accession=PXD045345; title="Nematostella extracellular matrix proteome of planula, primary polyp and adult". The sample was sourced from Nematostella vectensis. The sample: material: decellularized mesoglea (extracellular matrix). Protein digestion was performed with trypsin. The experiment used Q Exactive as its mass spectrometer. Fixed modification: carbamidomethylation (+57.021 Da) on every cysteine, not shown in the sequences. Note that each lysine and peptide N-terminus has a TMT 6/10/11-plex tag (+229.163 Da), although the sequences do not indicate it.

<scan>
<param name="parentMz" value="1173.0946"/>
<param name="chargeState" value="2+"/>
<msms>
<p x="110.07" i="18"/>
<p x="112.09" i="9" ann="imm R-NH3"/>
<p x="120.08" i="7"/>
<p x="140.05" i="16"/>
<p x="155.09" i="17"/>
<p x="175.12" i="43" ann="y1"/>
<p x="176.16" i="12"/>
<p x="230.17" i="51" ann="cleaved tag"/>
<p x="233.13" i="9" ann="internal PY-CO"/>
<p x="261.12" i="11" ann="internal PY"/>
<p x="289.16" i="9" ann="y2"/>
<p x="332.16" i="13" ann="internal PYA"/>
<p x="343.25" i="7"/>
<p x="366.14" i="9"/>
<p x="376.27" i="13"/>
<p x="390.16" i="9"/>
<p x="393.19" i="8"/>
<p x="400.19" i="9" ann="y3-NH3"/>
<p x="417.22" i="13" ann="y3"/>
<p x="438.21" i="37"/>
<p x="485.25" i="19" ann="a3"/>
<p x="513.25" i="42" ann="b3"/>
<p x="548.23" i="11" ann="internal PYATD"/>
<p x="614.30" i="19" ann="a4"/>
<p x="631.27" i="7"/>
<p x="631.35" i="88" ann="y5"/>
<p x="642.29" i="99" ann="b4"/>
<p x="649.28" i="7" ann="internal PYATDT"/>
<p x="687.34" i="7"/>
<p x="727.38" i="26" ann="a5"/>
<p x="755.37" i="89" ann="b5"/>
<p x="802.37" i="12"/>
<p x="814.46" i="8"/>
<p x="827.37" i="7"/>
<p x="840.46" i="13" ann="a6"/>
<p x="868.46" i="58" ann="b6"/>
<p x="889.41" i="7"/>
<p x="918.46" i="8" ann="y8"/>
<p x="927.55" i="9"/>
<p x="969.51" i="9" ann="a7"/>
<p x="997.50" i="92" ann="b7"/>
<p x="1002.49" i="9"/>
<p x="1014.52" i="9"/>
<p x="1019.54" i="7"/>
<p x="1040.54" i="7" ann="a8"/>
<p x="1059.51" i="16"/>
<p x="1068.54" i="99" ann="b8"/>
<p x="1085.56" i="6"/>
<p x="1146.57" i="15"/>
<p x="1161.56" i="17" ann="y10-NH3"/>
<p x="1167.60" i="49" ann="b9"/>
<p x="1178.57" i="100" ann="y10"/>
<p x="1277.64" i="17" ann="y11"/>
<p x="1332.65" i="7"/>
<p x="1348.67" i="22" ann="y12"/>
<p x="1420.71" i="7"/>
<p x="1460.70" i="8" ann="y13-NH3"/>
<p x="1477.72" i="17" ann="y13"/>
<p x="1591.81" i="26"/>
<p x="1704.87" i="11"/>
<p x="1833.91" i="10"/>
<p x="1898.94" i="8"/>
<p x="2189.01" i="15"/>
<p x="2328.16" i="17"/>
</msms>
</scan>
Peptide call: N(-nh3)GEELLEAVPYATDTIQNR 70%; other 30%